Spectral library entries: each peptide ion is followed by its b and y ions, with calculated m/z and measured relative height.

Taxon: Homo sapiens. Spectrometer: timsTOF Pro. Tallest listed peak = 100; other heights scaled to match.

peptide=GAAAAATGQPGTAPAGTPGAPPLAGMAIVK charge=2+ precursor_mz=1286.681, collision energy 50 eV
342.177[65.6] (b5); 359.265[100.0] (y3); 413.214[43.4] (b6); 430.302[42.3] (y4); 514.262[38.6] (b7);
561.343[27.5] (y5); 618.364[40.2] (y6); 689.401[63.5] (y7); 699.342[75.1] (b9); 796.395[40.2] (b10);
802.486[34.4] (y8); 899.538[45.5] (y9); 954.464[34.9] (b12); 996.591[66.7] (y10); 1025.501[34.4] (b13);
1221.702[13.2] (y13); 1250.612[18.0] (b16); 1351.660[40.7] (b17); 1547.861[25.9] (y17); 1576.771[35.4] (b20)

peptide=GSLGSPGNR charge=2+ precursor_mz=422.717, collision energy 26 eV
315.166[90.3] (b4); 443.236[75.4] (y4); 530.268[100.0] (y5); 587.290[28.1] (y6); 700.374[99.1] (y7)

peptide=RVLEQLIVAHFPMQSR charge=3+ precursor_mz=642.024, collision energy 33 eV
487.237[64.5] (y8++); 580.351[100.0] (b10++); 618.303[47.8] (y5); 626.362[38.7] (b5); 713.885[87.1] (y12++);
739.446[91.0] (b6); 765.371[41.3] (y6); 852.530[70.9] (b7); 875.477[76.8] (b15++); 973.467[66.5] (y8);
1022.636[32.9] (b9); 1072.536[7.7] (y9)

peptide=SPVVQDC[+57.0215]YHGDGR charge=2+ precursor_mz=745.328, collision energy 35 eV
383.229[47.5] (b4); 404.189[39.0] (y4); 511.287[69.5] (b5); 626.314[33.3] (b6); 704.311[35.4] (y6);
864.342[61.7] (y7); 979.369[17.7] (y8); 1086.467[58.2] (b9); 1107.427[57.5] (y9); 1206.496[100.0] (y10);
1305.564[45.4] (y11)

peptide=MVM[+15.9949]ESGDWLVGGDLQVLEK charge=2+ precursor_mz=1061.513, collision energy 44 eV
378.152[62.6] (b3); 488.308[71.3] (y4); 507.194[100.0] (b4); 594.226[21.3] (b5); 616.366[48.0] (y5);
729.451[54.0] (y6); 844.477[51.3] (y7); 901.499[74.7] (y8); 958.520[60.0] (y9); 1057.589[20.0] (y10);
1065.438[28.0] (b9); 1164.506[52.7] (b10); 1170.673[50.7] (y11); 1528.801[20.0] (y14)

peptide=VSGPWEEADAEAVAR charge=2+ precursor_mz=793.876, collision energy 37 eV
527.261[100.0] (b5); 616.341[37.9] (y6); 656.304[26.7] (b6); 731.368[65.2] (y7); 785.346[19.3] (b7);
802.405[61.5] (y8); 931.448[45.3] (y9); 1042.448[36.6] (b10); 1060.491[11.2] (y10); 1246.570[48.4] (y11);
1343.623[38.5] (y12); 1487.676[6.8] (y14)

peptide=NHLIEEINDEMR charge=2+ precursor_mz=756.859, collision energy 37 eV
252.109[8.9] (b2); 435.202[93.1] (y3); 478.277[99.0] (b4); 550.229[53.5] (y4); 664.272[100.0] (y5);
777.356[60.4] (y6); 1035.441[78.2] (y8); 1148.525[95.1] (y9)

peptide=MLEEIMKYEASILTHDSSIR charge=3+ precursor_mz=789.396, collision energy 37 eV
357.680[49.2] (y6++); 374.174[48.7] (b3); 408.204[23.0] (y7++); 462.267[63.9] (y4); 577.294[43.5] (y5);
600.323[57.6] (y11++); 616.301[16.7] (b5); 664.844[36.6] (y12++); 714.353[42.9] (y6); 815.401[33.5] (y7);
875.943[51.9] (y15++); 895.447[100.0] (b15++); 928.485[36.1] (y8); 932.485[37.7] (y16++); 952.960[55.5] (b16++);
1038.500[48.7] (b8); 1041.569[34.0] (y9); 1061.528[37.7] (y18++); 1128.601[6.3] (y10); 1325.612[46.6] (b11);
1438.696[20.4] (b12)

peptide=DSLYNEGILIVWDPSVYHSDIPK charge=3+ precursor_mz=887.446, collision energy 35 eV
479.214[48.5] (b4); 571.796[69.1] (y10++); 593.257[76.5] (b5); 696.367[18.4] (y6); 722.349[77.9] (y12++);
771.883[85.3] (y13++); 779.321[36.0] (b7); 828.425[100.0] (y14++); 859.431[50.7] (y7); 884.967[91.9] (y15++);
892.405[64.7] (b8); 941.509[48.5] (y16++); 970.020[65.4] (y17++); 1005.489[16.2] (b9); 1034.541[91.2] (y18++);
1091.563[72.1] (y19++); 1142.584[48.5] (y10); 1173.094[94.1] (y20++); 1257.611[55.9] (y11); 1257.613[55.1] (b22++)

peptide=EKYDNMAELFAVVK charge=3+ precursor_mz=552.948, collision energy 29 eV
246.181[100.0] (y2); 416.287[58.4] (y4); 536.235[39.0] (b4); 563.355[31.8] (y5); 650.278[36.9] (b5);
676.439[16.4] (y6); 805.482[28.7] (y7); 876.519[31.3] (y8); 981.398[39.5] (b8)

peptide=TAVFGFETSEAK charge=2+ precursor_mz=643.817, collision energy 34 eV
218.150[9.8] (y2); 272.160[19.5] (b3); 347.193[8.8] (y3); 419.229[7.9] (b4); 434.225[13.8] (y4);
476.250[8.2] (b5); 535.272[33.4] (y5); 623.319[13.5] (b6); 664.315[34.9] (y6); 752.361[8.5] (b7);
811.383[28.2] (y7); 853.409[13.0] (b8); 868.405[100.0] (y8); 1015.473[63.2] (y9); 1114.542[27.9] (y10);
1185.579[10.2] (y11)

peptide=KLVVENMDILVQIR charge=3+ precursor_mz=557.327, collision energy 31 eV
515.330[53.7] (y4); 569.366[56.6] (b5); 628.414[73.5] (y5); 683.409[46.3] (b6); 741.498[50.7] (y6);
814.449[36.8] (b7); 856.525[32.3] (y7); 929.476[100.0] (b8); 1042.560[33.1] (b9)

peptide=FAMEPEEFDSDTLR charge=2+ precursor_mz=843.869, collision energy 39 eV
219.113[33.4] (b2); 288.203[14.4] (y2); 350.153[19.8] (b3); 389.251[9.8] (y3); 479.196[64.5] (b4);
504.278[6.2] (y4); 576.249[12.8] (b5); 591.310[16.1] (y5); 705.291[9.2] (b6); 706.337[38.0] (y6);
834.334[16.6] (b7); 853.405[22.7] (y7); 981.402[6.6] (b8); 982.448[14.2] (y8); 1096.429[5.4] (b9);
1111.490[28.1] (y9); 1208.543[100.0] (y10); 1337.586[24.3] (y11); 1468.626[3.4] (y12); 1539.663[7.5] (y13)